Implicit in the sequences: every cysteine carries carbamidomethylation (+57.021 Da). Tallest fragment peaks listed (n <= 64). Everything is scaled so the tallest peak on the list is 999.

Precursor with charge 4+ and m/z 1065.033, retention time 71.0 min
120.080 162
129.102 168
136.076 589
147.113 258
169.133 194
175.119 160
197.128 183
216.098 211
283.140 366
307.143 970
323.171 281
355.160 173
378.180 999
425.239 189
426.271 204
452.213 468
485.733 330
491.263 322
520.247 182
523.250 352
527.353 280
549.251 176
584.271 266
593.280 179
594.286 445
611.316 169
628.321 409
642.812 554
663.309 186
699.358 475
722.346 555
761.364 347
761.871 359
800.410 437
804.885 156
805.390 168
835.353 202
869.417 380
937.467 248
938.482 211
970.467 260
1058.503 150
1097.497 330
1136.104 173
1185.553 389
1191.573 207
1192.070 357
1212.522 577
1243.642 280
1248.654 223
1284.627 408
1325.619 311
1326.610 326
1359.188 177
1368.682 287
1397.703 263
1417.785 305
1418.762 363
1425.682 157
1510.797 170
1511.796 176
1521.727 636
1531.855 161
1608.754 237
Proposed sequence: PPQEAAQFTSQVIILN[+0.9840]HPGQISAGYSPVIDCHTAHIACK (possible); else PPQEAAQFTSQVIILNHPGQISAGYSPVIDCHTAHIACK selected as M+1 (possible); else PPQEAAQFTSQVIILNHPGQ[+0.9840]ISAGYSPVIDCHTAHIACK (unlikely)
Protein: Elongation factor 1-alpha 2 (EEF1A2, Q05639)
Position in protein: 333-371
Organism: Homo sapiens
Marked peaks for the first candidate: y3 = 378.180, y2 = 307.143, y13 = 1521.727, imm(Y) = 136.076, y10 = 1212.522, b7 = 722.346, y6 = 699.358, b4 = 452.213, b6 = 594.286, y7 = 800.410, y5 = 628.321, b12 = 1284.627, b11 = 1185.553, b8 = 869.417, PGQ internal = 283.140, y13++ iso1 = 761.871, y22++ iso1 = 1192.070, b5 = 523.250, y13++ = 761.364, y9 = 1097.497, y4 = 491.263, y11 = 1325.619, b26++ = 1368.682, b3 = 323.171, b24++ = 1243.642, b13 = 1397.703, b9 = 970.467, y1 = 147.113, y8 = 937.467, y14 = 1608.754, b17++ = 938.482, SQ internal = 216.098, y22++ = 1191.573, PV-CO internal = 169.133, PVID internal = 425.239, y11++ = 663.309, PV internal = 197.128, y9++ = 549.251, b14 iso1 = 1511.796, PQE internal = 355.160, b14 = 1510.797, y14++ iso1 = 805.390, y1-H2O = 129.102, imm(F) = 120.080, y14++ = 804.885

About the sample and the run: The material is from Homo sapiens. Conditions of this sample: clinical group: histologically normal; time: fetal; material: brain; extract: basic reversed-phase peptide fractionation; method: basic reversed-phase fractionation, LTQ Orbitrap Elite; fraction: 15. Frag. method: HCD.